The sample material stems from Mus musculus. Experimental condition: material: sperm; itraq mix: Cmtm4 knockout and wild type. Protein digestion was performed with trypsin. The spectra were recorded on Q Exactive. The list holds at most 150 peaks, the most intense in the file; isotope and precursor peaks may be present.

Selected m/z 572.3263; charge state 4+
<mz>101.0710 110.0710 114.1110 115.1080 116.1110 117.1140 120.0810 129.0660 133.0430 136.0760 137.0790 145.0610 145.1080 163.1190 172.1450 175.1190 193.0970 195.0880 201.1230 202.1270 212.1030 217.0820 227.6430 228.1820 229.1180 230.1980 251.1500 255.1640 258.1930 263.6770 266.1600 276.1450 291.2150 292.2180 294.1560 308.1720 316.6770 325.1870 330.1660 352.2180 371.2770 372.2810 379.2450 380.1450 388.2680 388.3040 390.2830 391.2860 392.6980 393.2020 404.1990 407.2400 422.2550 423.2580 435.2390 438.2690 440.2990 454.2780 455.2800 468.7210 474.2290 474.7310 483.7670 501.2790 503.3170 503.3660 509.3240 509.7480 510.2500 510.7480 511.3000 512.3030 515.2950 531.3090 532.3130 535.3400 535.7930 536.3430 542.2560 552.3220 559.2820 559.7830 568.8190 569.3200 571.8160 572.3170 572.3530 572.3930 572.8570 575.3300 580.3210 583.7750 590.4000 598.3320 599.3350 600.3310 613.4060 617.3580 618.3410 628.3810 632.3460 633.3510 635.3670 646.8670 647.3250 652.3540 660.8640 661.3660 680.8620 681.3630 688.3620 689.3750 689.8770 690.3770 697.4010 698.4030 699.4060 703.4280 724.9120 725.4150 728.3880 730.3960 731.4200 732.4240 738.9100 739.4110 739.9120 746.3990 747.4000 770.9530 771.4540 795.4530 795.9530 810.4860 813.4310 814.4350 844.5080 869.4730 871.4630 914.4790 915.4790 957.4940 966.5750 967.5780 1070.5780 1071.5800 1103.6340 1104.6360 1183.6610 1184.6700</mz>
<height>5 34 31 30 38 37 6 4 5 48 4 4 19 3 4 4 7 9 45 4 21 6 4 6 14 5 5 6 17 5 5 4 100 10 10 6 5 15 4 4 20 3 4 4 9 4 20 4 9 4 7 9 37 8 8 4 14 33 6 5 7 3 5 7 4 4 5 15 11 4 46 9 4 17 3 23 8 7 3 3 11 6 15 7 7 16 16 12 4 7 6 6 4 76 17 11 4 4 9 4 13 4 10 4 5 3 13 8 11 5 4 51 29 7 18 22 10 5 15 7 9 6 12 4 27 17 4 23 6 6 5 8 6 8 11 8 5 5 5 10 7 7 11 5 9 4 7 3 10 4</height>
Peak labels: 291.22: y1 +K[+144.1021], 454.28: y2 +Y, 227.64: y2²⁺, 511.30: y3 +G, 598.33: y4 +S, 697.40: y5 +V, 810.49: y6 +I, 966.58: y8 +GV, 1103.63: y9 +H, 552.32: y9²⁺, 770.95: y13²⁺, 258.19: b1 +[+144.1021]-I, 371.28: b2 +I, 531.31: b3 +C[+57.0215], 618.34: b4 +S, 746.40: b5 +Q, 957.49: b7 +PN, 1070.58: b8 +I, 1183.66: b9 +L, 660.86: b10²⁺ +H, 689.38: b11²⁺ +G, 738.91: b12²⁺ +V, 795.45: b13²⁺ +I, 580.32: y4-H2O, 600.33: b4-H2O, 728.39: b5-H2O, 652.35: b10-NH3²⁺, 680.86: b11-NH3²⁺, 730.40: b12-NH3²⁺, 230.20: a1, 503.32: a3, 145.06: int. SG, 195.09: int. HG, 212.10: int. PN, 251.15: int. LH, 294.16: int. HGV, 308.17: int. LHG, 325.19: int. PNI, 407.24: int. LHGV, 438.27: int. PNIL, 575.33: int. PNILH, 101.07: immonium Q, 110.07: immonium H, 133.04: immonium C(cam), 136.08: immonium Y, 145.11: tag ion, 114.11: reporter, 115.11: reporter, 116.11: reporter, 117.11: reporter, 137.08: immonium Y 13C, 292.22: y1 13C, 372.28: b2 13C, 455.28: y2 13C, 512.30: y3 13C, 532.31: b3 13C, 599.34: y4 13C, 661.37: b10²⁺ 13C, 681.36: b11-NH3²⁺ 13C, 689.88: b11²⁺ 13C, 690.38: b11²⁺ 13C2, 739.41: b12²⁺ 13C, 739.91: b12²⁺ 13C2, 747.40: b5 13C, 771.45: y13²⁺ 13C, 795.95: b13²⁺ 13C, 967.58: y8 13C, 1071.58: b8 13C, 1104.64: y9 13C, 1184.67: b9 13C
Putative peptide: [+144.1021]-IIC[+57.0215]SQPNILHGVIVSGYK[+144.1021] (99%)
Modified residues: an iTRAQ 4-plex tag on the N-terminus, carbamidomethylation on C3 and an iTRAQ 4-plex tag on K18
Calculated mass: 2285.2809 Da
Intensity explained: 62%
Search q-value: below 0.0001
Observed mass: 2285.276 Da
Order taken from the database: P6-N7